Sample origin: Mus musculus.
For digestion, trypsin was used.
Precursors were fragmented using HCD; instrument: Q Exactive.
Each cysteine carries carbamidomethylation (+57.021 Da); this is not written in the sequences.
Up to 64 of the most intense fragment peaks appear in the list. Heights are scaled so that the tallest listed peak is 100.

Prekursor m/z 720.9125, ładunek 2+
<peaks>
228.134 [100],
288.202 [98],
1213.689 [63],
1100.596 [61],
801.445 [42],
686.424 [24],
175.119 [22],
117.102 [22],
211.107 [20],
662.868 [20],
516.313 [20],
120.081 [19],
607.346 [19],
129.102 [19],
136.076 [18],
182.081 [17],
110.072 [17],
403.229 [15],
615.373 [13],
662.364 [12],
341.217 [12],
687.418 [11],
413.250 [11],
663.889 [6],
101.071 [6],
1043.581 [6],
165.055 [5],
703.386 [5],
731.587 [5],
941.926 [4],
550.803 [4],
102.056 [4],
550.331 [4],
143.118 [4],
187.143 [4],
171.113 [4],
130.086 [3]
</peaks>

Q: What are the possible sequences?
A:
#1 VQLGK(gg)DAVLDLR (99%)

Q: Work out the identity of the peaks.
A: b2 = 228.134 | y2 = 288.202 | y10 = 1213.689 | y9 = 1100.596 | y7 = 801.445 | y6 = 686.424 | y1 = 175.119 | b2-NH3 = 211.107 | y11-NH3²⁺ = 662.868 | y4 = 516.313 | y10²⁺ = 607.346 | y3 = 403.229 | b3 = 341.217 | int(LGK(gg)) = 413.250 | imm. Q = 101.071 | y8 = 1043.581 | y9²⁺ = 550.803 | int(LG-CO) = 143.118 | int(LG) = 171.113

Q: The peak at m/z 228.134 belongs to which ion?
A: Peak at m/z 228.134, assigned b2: the first 2 residues (VQ), charge 1+.